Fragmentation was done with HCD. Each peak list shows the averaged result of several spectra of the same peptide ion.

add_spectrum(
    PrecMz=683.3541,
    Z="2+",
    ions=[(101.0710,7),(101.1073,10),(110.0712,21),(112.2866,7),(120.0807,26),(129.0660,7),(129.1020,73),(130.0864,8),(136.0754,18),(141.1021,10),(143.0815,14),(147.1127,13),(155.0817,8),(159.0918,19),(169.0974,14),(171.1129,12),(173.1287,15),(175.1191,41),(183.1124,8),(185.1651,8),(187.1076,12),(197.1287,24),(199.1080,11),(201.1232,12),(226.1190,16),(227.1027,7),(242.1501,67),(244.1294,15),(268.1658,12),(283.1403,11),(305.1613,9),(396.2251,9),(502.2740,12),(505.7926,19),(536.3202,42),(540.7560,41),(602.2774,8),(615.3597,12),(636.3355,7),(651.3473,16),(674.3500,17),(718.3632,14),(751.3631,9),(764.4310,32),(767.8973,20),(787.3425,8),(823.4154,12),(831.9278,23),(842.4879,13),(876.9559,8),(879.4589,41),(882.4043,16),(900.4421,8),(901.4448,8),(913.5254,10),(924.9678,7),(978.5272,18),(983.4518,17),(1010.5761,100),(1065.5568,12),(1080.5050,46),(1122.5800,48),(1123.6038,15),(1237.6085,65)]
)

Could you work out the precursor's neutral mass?
Neutral mass = 2 × (m/z − 1.00728) = 1364.694 Da.

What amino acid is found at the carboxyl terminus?
R = arginine.

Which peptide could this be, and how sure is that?
KDGSVDIDTLFR
Match confidence: almost certain

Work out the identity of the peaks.
y1 = 175.1191; y4 = 536.3202; y5 = 651.3473; y6 = 764.4310; y7 = 879.4589; y8 = 978.5272; y9 = 1065.5568; y10 = 1122.5800; y11 = 1237.6085; b2 = 244.1294; b6 = 602.2774; y2-NH3 = 305.1613; b2-H2O = 226.1190; b2-NH3 = 227.1027; b3-H2O = 283.1403; a1 = 101.1073; precursor-H2O++ = 674.3500; imm F = 120.0807

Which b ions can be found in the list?
b2 and b6.

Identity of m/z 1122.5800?
It is y10 at m/z 1122.5800: the last 10 residues (GSVDIDTLFR), charge 1+.